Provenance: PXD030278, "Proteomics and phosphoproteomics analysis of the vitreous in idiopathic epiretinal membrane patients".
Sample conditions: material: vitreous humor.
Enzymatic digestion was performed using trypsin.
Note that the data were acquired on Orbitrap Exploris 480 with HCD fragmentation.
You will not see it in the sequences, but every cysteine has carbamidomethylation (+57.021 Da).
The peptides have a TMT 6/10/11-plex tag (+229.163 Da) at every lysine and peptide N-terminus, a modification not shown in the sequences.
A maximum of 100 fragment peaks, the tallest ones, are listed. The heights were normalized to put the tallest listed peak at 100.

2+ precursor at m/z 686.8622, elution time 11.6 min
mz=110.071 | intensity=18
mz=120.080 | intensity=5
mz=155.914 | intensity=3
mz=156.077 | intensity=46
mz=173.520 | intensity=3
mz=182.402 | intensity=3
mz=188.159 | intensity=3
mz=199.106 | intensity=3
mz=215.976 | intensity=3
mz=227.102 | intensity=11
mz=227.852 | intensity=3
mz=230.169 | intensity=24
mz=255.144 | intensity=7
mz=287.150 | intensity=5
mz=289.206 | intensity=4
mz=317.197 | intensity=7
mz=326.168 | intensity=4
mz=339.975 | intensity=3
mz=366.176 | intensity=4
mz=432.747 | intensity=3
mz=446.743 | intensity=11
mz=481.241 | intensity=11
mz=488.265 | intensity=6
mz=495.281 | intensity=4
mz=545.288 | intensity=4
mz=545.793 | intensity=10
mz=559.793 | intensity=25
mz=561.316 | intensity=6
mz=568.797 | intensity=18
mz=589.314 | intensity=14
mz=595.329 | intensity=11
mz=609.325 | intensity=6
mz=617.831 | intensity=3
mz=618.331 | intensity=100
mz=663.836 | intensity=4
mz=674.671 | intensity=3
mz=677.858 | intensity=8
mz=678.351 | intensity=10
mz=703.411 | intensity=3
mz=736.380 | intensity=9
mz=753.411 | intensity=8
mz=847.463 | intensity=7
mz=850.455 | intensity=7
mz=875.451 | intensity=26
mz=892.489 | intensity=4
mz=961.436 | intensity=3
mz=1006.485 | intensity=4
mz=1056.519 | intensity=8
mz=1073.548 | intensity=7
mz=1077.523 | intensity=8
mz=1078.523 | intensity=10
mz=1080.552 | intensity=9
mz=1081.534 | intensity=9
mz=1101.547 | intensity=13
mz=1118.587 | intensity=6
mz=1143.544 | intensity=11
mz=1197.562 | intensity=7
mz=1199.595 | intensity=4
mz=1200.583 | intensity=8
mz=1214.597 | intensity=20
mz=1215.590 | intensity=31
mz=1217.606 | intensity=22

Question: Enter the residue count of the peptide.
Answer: Peptide length = 10 residues.

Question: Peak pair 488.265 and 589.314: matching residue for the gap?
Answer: The distance between the peaks is 101.049, which fits the residue mass of threonine (T), 101.048.

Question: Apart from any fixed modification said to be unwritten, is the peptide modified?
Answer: Nope.

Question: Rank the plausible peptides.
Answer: SGNTFRPEVH (confidence 99%)

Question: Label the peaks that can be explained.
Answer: 110.071 [H immonium]; 120.080 [F immonium]; 156.077 [y1]; 230.169 [intact tag]; 255.144 [y2]; 289.206 [a1]; 317.197 [b1]; 326.168 [internal PEV]; 366.176 [y3-H2O]; 446.743 [b6(2+)]; 481.241 [y4]; 488.265 [b3]; 559.793 [b8(2+)]; 561.316 [a4]; 589.314 [b4]; 609.325 [b9(2+)]; 677.858 [precursor-H2O(2+)]; 678.351 [precursor-NH3(2+)]; 736.380 [b5]; 875.451 [b6-NH3]; 892.489 [b6]; 1056.519 [y9]; 1101.547 [b8-NH3]; 1118.587 [b8]

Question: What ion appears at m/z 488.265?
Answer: You are looking at b3 at m/z 488.265, which corresponds to the first 3 residues (SGN), charge 1+.

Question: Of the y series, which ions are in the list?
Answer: y1, y2, y4 and y9.

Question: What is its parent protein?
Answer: Immunoglobulin alpha-2 heavy chain (P0DOX2), residues 324 to 333 (shared; other genes: 2).

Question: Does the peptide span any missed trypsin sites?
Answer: No missed cleavages.